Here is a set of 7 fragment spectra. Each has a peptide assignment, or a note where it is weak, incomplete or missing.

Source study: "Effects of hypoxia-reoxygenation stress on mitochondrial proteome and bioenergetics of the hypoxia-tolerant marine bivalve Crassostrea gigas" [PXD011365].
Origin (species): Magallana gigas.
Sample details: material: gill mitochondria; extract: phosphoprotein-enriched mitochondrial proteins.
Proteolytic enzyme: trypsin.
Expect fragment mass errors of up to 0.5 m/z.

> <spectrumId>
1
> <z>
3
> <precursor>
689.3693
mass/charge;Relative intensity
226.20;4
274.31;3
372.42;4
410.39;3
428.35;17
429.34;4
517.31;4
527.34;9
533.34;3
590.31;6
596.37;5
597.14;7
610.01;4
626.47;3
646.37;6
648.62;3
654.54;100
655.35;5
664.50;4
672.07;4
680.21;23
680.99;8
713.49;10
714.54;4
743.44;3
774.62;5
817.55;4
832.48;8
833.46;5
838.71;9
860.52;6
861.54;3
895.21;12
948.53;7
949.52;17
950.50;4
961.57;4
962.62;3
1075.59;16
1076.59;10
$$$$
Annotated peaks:
* 860.52 = y17^2
* 832.48 = b8
* 774.62 = b15^2
* 226.20 = b2-H2O
* 527.34 = b5-H2O
* 833.46 = b8 iso1
Assignment: SRTSLLSSKATDNVSSPVSK isolated at M+2 [65%]

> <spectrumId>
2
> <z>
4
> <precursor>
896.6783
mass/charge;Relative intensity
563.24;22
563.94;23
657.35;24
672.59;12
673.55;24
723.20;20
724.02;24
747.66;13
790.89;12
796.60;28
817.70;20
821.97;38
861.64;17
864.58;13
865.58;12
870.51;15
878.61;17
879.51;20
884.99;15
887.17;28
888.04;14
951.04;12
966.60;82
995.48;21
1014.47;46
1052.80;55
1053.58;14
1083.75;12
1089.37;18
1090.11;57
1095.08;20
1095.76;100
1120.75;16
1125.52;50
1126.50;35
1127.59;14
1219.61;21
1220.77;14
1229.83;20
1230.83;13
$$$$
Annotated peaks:
* 657.35 = y5
* 1125.52 = y10
* 563.24 = y10^2
* 672.59 = y12^2
* 723.20 = y19^3
* 966.60 = y27^3
* 995.48 = y28^3
* 1014.47 = y29^3
* 1052.80 = y30^3
* 951.04 = b18^2
* 1120.75 = b21^2
* 1229.83 = b23^2
* 884.99 = b17-H2O^2
* 1126.50 = y10 iso1
Assignment: WIQDGSPSNSGTSVKLENPNQFAPQGADPHEFK isolated at M+1 [85%]
Molecular formula: C157H232N44O53
Cleavages seen: 9 of 32

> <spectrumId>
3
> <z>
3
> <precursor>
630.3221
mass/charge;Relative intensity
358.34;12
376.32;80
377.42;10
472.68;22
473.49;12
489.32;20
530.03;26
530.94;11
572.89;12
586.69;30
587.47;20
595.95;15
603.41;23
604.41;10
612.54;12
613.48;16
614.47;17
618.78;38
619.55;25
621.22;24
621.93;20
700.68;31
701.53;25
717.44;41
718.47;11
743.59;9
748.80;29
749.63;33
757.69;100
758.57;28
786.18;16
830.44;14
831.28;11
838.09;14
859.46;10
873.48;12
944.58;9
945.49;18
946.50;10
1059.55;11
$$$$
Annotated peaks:
* 830.44 = y15^2
* 873.48 = b8
* 1059.55 = b10
* 586.69 = b11^2
* 700.68 = b13^2
* 749.63 = b14^2
* 472.68 = y8^2 or b9^2
* 944.58 = b9 or y8
Assignment: LDIGPYTIADIDIPDEK isolated at M+1 [55%]

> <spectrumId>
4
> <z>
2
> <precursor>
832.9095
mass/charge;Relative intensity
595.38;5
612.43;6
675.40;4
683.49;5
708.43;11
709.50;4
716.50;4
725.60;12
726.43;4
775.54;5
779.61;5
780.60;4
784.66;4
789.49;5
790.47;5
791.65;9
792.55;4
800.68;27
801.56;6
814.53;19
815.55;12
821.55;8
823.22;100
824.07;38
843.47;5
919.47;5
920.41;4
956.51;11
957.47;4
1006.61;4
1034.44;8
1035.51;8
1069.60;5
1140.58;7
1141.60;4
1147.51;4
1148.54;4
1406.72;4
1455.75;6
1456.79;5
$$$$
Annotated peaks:
* 843.47 = y7
* 956.51 = y8
* 1069.60 = y9
* 1140.58 = y10
* 1455.75 = y13
* 595.38 = b6
* 708.43 = b7
* 821.55 = b8
* 1006.61 = b10
* 823.22 = precursor-H2O^2
* 709.50 = b7 iso1
* 957.47 = y8 iso1
* 1141.60 = y10 iso1
* 1456.79 = y13 iso1
Assignment: HASEVAILNANYM[Oxidation]SK isolated at M+1 [90%]
Molecular formula: C71H114N20O24S
Cleavages seen: 6 of 14

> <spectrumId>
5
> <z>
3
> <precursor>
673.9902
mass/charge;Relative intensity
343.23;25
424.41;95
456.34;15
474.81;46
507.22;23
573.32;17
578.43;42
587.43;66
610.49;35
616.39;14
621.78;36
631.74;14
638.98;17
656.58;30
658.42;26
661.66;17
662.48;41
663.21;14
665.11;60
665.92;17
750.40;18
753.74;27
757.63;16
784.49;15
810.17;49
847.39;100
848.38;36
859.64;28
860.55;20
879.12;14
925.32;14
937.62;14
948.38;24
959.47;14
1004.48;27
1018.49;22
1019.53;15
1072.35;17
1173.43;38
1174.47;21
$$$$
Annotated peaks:
* 507.22 = y5
* 750.40 = y7
* 847.39 = y8
* 424.41 = y8^2
* 948.38 = y9
* 474.81 = y9^2
* 658.42 = y12^2
* 925.32 = b8
* 1072.35 = b9
* 1173.43 = b10
* 587.43 = b10^2
* 757.63 = b13^2
* 859.64 = b15^2
* 937.62 = y17-H2O^2
* 578.43 = b10-H2O^2
* 848.38 = y8 iso1
* 1174.47 = b10 iso1
Assignment: KQATFEYGFTPNEGFAGR [90%]
Molecular formula: C92H130N24O28
Cleavages seen: 7 of 17

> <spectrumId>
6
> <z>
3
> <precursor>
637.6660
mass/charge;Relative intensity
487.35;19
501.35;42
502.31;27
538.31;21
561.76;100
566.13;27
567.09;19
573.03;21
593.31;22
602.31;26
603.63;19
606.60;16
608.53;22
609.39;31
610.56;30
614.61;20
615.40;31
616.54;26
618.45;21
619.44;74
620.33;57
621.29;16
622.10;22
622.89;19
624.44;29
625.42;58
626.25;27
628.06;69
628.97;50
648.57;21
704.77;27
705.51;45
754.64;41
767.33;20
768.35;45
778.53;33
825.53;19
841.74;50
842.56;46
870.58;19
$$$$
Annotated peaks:
* 615.40 = y5
* 778.53 = y6
* 501.35 = b9^2
* 648.57 = b11^2
* 704.77 = b12^2
* 754.64 = b13^2
Assignment: INNEQFALAMYLVQQK isolated at M+1 [65%]

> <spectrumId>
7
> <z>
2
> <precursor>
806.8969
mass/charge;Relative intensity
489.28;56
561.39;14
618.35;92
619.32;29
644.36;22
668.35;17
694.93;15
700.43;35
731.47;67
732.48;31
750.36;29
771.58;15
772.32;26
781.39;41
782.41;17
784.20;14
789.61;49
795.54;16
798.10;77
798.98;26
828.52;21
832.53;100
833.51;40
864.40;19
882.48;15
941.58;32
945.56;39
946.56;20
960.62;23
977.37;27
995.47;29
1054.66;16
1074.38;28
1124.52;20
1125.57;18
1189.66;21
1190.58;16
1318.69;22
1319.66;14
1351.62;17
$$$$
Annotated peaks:
* 489.28 = y4
* 618.35 = y5
* 731.47 = y6
* 832.53 = y7
* 945.56 = y8
* 1189.66 = y10
* 1318.69 = y11
* 668.35 = b5
* 781.39 = b6
* 882.48 = b7
* 995.47 = b8
* 1124.52 = b9
* 1351.62 = b11
* 864.40 = b7-H2O
* 798.10 = precursor-H2O^2
* 619.32 = y5 iso1
* 732.48 = y6 iso1
* 782.41 = b6 iso1
* 833.51 = y7 iso1
* 946.56 = y8 iso1
* 1190.58 = y10 iso1
* 1319.66 = y11 iso1
Assignment: FFEDELTLENLSR [99%]
Molecular formula: C72H109N17O25
Cleavages seen: 8 of 12